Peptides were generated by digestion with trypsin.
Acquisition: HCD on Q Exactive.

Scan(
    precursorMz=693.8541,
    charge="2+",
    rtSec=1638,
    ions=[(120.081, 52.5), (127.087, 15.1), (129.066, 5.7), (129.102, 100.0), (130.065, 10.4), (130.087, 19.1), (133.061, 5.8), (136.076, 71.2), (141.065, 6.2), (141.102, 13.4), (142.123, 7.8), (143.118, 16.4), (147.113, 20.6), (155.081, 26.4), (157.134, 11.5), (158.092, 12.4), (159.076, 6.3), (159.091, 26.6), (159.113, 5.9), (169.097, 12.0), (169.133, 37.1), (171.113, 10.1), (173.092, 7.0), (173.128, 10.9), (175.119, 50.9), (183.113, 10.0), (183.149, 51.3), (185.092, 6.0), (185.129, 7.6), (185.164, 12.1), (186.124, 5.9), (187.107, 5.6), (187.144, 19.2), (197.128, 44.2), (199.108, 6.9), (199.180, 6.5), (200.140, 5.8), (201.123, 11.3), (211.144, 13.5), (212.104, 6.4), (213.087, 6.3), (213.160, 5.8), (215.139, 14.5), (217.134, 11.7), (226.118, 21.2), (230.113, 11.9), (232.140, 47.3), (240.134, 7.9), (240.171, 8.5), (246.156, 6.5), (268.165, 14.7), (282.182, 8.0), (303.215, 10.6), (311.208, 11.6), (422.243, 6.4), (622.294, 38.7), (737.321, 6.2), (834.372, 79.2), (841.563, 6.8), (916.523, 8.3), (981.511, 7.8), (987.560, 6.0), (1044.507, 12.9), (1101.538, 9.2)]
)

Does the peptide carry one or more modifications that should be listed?
Negative.

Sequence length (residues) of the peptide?
A total of 14 residues.

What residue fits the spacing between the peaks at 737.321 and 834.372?
The spacing comes out at 97.051. That corresponds to proline (P), residue mass 97.053.

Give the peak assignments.
120.081 Imm-F; 158.092 y1-NH3; 175.119 y1; 187.144 a2; 197.128 b2-H2O; 212.104 TAG-H2O internal; 215.139 b2; 226.118 AGP internal; 230.113 TAG internal; 232.140 y2; 268.165 b3-H2O; 422.243 b5-H2O; 622.294 y6; 737.321 y7; 834.372 y8; 1044.507 y10; 1101.538 y11

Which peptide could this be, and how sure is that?
LTAGPIPDGAFDGR [confident]

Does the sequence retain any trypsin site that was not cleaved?
No.

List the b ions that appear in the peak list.
b2.

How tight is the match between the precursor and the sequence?
Compared with the calculated m/z (693.8542), the error amounts to -0.2 ppm.

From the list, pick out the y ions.
y1, y2, y6, y7, y8, y10 and y11.